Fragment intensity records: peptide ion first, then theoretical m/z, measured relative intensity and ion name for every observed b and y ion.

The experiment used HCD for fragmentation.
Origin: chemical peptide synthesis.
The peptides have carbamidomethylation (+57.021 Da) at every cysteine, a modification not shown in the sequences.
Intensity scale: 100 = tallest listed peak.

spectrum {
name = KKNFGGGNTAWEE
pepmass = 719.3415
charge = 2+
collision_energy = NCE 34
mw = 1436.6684
M/Z	RelativeIntensity %	ion
975.501	100	b10
148.060	35	y1
277.103	35	y2
1161.580	31	b11
581.294	27	b11(2+)
645.815	27	b12(2+)
463.182	25	y3
488.254	25	b10(2+)
257.197	20	b2
803.416	18	b8
518.309	16	b4
904.464	16	b9
452.735	14	b9(2+)
371.240	12	b3
575.330	10	b5
689.373	8	b7
632.352	6	b6
402.212	4	b8(2+)
534.219	4	y4
920.374	2	y9
}

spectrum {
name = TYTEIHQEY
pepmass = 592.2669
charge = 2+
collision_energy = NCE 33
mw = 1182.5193
M/Z	RelativeIntensity %	ion
919.416	100	y7
576.241	85	y4
265.118	67	b2
182.081	41	y1
689.325	33	y5
818.368	21	y6
439.182	14	y3
366.166	9	b3
1082.479	8	y8
873.410	6	b7
1002.453	5	b8
745.352	4	b6
311.124	3	y2
437.209	3	b7(2+)
495.209	3	b4
}

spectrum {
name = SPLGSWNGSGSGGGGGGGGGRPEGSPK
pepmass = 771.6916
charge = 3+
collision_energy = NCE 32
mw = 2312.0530
M/Z	RelativeIntensity %	ion
1008.449	100	y24(2+)
786.362	87	y20(2+)
843.383	72	y21(2+)
936.423	60	y22(2+)
185.092	46	b2
244.166	46	y2
979.939	37	y23(2+)
1064.991	37	y25(2+)
714.335	33	y18(2+)
757.851	32	y19(2+)
355.198	29	b4
614.314	22	y6
298.176	21	b3
442.230	19	b5
147.113	17	y1
642.308	17	y16(2+)
585.286	14	y14(2+)
613.797	14	y15(2+)
1113.518	13	y26(2+)
388.219	12	y4
685.824	11	y17(2+)
1055.523	11	y12
1112.544	11	y13
528.265	10	y12(2+)
1169.566	10	y14
1283.609	10	y16
742.352	8	b7
799.373	7	b8
1427.662	7	y18
556.776	6	y13(2+)
884.458	6	y9
886.405	6	b9
1226.587	6	y15
770.416	5	y7
}

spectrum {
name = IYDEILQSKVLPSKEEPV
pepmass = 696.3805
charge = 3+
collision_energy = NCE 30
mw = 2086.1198
M/Z	RelativeIntensity %	ion
215.139	100	y2
785.404	85	y7
905.993	52	y16(2+)
277.155	33	b2
987.525	32	y17(2+)
521.224	21	b4
898.488	21	y8
1189.646	21	b10
393.206	19	y7(2+)
727.417	18	y13(2+)
392.182	16	b3
634.308	14	b5
848.480	11	y15(2+)
997.556	11	y9
783.959	9	y14(2+)
1212.683	8	y11
688.351	7	y6
601.319	6	y5
670.875	6	y12(2+)
118.086	5	y1
1090.578	5	b9
875.451	4	b7
1125.651	4	y10
1340.742	4	y12
545.793	3	b9(2+)
606.845	3	y11(2+)
747.392	3	b6
937.001	3	b16(2+)
962.483	3	b8
1302.730	3	b11
449.748	2	y8(2+)
473.224	2	y4
563.329	2	y10(2+)
1453.826	2	y13
595.327	1	b10(2+)
}